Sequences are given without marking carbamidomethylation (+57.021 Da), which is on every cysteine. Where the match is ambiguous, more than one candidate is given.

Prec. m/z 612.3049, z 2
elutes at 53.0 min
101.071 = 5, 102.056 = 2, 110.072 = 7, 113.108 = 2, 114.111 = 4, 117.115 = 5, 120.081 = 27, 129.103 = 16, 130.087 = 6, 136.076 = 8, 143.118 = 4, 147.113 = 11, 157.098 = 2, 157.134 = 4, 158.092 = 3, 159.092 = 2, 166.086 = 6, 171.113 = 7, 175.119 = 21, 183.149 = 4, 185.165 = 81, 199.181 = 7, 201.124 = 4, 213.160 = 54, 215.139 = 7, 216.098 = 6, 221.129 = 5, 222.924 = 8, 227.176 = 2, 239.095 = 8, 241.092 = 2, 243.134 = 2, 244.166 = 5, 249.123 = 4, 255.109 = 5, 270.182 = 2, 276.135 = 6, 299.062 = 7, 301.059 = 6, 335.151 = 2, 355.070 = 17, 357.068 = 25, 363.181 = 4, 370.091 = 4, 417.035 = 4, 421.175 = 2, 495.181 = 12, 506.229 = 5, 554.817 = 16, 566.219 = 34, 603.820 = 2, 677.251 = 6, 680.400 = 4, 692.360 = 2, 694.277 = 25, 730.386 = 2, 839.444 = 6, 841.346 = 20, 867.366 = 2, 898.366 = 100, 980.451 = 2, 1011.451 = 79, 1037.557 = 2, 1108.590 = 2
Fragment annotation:
mz,ion
101.071,imm Q
120.081,imm F
143.118,int. IG-CO
158.092,y1-NH3
171.113,int. IG
175.119,y1
185.165,a2
199.181,int. II-CO
213.160,b2
227.176,int. II
276.135,int. FQ
335.151,y2
421.175,y6++
495.181,y3
506.229,y8++
566.219,y4
677.251,y5-NH3
694.277,y5
841.346,y6
898.366,y7
1011.451,y8
Leading candidate: VIIGFQACCR
Confidence in the match: confident
Modified residues: only the fixed ones; Molecular formula: C52H86N16O14S2; From protein: Myosin-9 (MYH9, P35579); Taxon: Homo sapiens

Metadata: The sample is from Homo sapiens. Experimental condition: material: kidney tissue; method: LC-MS/MS, Q Exactive HF. Fragmentation mode: HCD.